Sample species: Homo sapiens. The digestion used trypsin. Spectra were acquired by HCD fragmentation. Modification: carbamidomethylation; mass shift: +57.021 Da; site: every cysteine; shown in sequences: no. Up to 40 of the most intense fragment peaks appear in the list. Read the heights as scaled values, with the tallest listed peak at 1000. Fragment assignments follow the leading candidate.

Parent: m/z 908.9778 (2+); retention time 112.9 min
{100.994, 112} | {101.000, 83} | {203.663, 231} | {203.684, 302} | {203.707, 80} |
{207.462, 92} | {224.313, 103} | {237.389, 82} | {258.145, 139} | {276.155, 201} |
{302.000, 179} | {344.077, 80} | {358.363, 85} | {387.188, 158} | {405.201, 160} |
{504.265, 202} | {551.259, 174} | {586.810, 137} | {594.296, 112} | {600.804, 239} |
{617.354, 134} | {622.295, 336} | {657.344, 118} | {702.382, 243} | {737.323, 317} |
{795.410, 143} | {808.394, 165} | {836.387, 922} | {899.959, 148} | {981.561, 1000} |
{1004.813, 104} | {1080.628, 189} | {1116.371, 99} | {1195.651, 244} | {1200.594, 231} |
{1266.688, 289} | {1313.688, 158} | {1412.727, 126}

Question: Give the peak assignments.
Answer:
mz,ion
258.145,y2-H2O
276.155,y2
387.188,y3-H2O
405.201,y3
504.265,y4
551.259,b6
594.296,a7
600.804,b13²⁺
617.354,y5
622.295,b7
657.344,b14²⁺
702.382,y13²⁺
737.323,b8
795.410,y15²⁺
808.394,a9
836.387,b9
899.959,precursor-H2O²⁺
981.561,y9
1080.628,y10
1195.651,y11
1200.594,b13
1266.688,y12
1313.688,b14

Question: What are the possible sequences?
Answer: AGVGEHADVPGPIIVEEK
P(correct): 0.99

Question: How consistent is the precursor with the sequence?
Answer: Against the calculated m/z of 908.9756, the error is +2.4 ppm.

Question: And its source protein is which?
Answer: Titin (TTN, Q8WZ42), residues 23846 to 23863.